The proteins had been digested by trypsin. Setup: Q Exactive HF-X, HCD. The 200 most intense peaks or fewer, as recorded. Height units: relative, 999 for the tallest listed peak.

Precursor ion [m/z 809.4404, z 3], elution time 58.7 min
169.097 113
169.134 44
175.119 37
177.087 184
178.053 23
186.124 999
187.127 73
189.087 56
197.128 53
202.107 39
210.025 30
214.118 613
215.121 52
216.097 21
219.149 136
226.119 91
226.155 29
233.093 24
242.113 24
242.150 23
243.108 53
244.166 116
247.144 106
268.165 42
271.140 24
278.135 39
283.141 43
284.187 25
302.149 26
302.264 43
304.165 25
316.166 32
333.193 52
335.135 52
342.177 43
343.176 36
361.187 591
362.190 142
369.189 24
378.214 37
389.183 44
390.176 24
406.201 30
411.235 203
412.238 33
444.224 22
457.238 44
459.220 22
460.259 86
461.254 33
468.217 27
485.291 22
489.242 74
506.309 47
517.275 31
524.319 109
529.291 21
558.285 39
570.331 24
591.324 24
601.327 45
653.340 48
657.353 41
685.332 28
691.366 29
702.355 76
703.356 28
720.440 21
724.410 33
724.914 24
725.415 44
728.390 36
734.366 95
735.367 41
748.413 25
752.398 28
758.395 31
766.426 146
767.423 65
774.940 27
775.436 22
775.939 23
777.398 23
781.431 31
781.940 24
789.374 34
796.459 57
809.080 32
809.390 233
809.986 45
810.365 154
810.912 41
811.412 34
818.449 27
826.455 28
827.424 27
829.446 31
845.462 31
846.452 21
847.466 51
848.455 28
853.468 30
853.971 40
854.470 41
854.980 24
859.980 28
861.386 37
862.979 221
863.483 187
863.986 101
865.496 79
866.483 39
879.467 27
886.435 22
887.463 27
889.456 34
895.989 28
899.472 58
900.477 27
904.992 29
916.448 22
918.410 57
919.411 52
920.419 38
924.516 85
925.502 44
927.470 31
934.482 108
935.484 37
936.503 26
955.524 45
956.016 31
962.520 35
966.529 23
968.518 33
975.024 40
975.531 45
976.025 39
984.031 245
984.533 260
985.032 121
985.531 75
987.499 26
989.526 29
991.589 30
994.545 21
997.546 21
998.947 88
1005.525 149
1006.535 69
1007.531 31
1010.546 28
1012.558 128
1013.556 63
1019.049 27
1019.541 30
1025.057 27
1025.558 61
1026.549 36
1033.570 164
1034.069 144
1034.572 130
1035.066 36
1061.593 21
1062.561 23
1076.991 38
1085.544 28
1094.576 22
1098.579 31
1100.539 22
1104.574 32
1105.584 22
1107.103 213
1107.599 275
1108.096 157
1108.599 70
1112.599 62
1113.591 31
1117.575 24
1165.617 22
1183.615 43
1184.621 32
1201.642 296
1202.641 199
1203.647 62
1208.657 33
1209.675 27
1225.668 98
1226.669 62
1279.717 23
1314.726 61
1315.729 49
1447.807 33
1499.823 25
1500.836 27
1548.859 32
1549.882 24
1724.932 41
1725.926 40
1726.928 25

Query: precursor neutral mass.
Evaluating 3 × (m/z − 1.00728) gives 2425.299 Da.

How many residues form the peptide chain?
Residues: 25.

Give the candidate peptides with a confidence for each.
NVFVGGQPQGKLPVASLKEAGATSA (confidence 99%)

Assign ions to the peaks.
186.12,a2
214.12,b2
361.19,b3
1201.64,y13
1107.60,y23++ isotope
984.53,y21++ isotope
984.03,y21++
862.98,y18++
1107.10,y23++
411.24,PQGK internal
1202.64,y13 isotope
863.48,y18++ isotope
177.09,y2
1033.57,y22++
1108.10,y23++ 2nd isotope
1005.53,y11
1034.07,y22++ isotope
362.19,b3 isotope
219.15,VF-CO internal
1034.57,y22++ 2nd isotope
985.03,y21++ 2nd isotope
524.32,PQGKL internal
934.48,y10
247.14,VF internal
863.99,y18++ 2nd isotope
1225.67,b12
734.37,y8
226.12,QP internal
460.26,b4
702.36,b7
985.53,y21++ 3rd isotope
187.13,a2 isotope
1108.60,y23++ 3rd isotope
1006.54,y11 isotope
1203.65,y13 2nd isotope
1112.60,b11
1226.67,b12 isotope
1025.56,y22-NH3++ isotope
1314.73,y14
899.47,a9
189.09,TS internal
197.13,PV internal
243.11,GGQ internal
215.12,b2 isotope
333.19,a3
847.47,y9
1315.73,y14 isotope
653.34,b13-NH3++
955.52,y20++
601.33,y13++
975.53,y21-H2O++ isotope
169.13,PV-CO internal
342.18,VGGQ internal
1183.62,y13-H2O
283.14,GQP internal
268.17,PVA internal
854.47,y18-H2O++ isotope
1724.93,y18
735.37,y8 isotope
853.97,y18-H2O++
1725.93,y18 isotope
975.02,y21-H2O++
278.14,y3
976.03,y21-H2O++ 2nd isotope
935.48,y10 isotope
1035.07,y22++ 3rd isotope
343.18,b3-H2O
1208.66,b12-NH3
412.24,PQGK internal isotope
1104.57,y12
1184.62,y13-H2O isotope
781.43,b16-H2O++
829.45,y9-H2O
1098.58,y23-NH3++
1007.53,y11 2nd isotope
517.28,b5
927.47,b9
703.36,b7 isotope
685.33,b7-NH3
1500.84,y16 isotope
900.48,a9 isotope
1025.06,y22-NH3++
987.50,y11-H2O
1499.82,y16
1726.93,y18 2nd isotope
304.17,FVG internal
966.53,b19-H2O++
1105.58,y12 isotope
1094.58,b11-H2O
459.22,y6-H2O

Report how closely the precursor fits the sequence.
The deviation from the calculated m/z of 809.4395 is +1.2 ppm.

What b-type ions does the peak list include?
b2, b3, b4, b5, b7, b9, b11 and b12.